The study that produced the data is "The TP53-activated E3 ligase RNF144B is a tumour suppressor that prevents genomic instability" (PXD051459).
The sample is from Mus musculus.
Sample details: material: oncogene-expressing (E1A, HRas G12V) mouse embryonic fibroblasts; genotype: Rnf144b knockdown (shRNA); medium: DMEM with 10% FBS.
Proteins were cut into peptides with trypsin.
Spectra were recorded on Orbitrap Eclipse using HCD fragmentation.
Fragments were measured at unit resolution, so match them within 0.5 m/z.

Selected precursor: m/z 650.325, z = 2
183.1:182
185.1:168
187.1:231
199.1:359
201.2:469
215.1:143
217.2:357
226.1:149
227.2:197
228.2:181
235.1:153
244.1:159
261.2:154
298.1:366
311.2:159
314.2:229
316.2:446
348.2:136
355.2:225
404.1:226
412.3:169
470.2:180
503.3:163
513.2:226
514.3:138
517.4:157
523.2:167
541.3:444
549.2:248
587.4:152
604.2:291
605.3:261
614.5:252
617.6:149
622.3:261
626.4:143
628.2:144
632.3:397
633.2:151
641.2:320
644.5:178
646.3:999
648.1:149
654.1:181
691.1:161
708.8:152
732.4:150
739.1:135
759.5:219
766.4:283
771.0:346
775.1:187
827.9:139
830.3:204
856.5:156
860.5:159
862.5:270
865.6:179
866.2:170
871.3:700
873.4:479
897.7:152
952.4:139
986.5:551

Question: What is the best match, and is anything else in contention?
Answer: ESVLPGAPGSGLES
Confidence: firm

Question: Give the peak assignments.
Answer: y2 at 235.1, y3 at 348.2, y6 at 549.2, y7 at 646.3, y10 at 871.3, b2 at 217.2, b3 at 316.2, b11 at 952.4, b2-H2O at 199.1, b3-H2O at 298.1, a7 at 626.4, p-H2O(2+) at 641.2

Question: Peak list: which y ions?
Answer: y2, y3, y6, y7 and y10.